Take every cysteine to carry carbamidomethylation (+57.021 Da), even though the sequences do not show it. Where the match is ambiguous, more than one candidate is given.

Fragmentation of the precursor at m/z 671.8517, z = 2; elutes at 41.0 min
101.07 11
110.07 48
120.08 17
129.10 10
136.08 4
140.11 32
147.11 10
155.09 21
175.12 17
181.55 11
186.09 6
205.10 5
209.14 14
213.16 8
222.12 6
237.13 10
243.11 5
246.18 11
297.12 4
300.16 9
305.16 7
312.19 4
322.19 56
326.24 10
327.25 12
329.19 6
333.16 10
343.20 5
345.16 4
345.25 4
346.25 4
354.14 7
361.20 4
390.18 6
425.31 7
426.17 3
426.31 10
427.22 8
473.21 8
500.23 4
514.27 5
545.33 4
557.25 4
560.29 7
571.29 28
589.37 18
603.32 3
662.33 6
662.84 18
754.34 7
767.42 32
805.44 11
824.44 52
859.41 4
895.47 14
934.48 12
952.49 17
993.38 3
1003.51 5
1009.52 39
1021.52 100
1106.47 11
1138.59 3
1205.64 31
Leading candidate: HK(prop)SETDTSLIR, very likely
PTMs: propionylation on K2; Elemental formula: C56H95N17O21; Bond coverage: 6 of 10; Protein: T-complex protein 1 subunit zeta (CCT6A, P40227); Location: 198-208; Taxon: Homo sapiens; Residues whose order the peaks leave open: T5-D6, T7-I10
Assignments: 1021.52 -> y9, 322.19 -> b2, 110.07 -> immonium H, 1205.64 -> y10, 662.84 -> precursor-H2O^2, 589.37 -> y5, 175.12 -> y1, 934.48 -> y8, 805.44 -> y7, 305.16 -> b2-NH3, 754.34 -> b6, 1003.51 -> y9-H2O, 603.32 -> y10^2

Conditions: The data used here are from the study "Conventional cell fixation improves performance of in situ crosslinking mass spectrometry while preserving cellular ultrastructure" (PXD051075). Species listed for the study: Escherichia coli and Homo sapiens. Sample conditions: strain: A549; material: cells; treatment: 4% formaldehyde fixation; dose: 1 mM labeling reagent; time: 30 min labeling; medium: Ham's F-12K with 10% FBS. The digestion used trypsin. Fragmentation: HCD; instrument: Orbitrap Eclipse.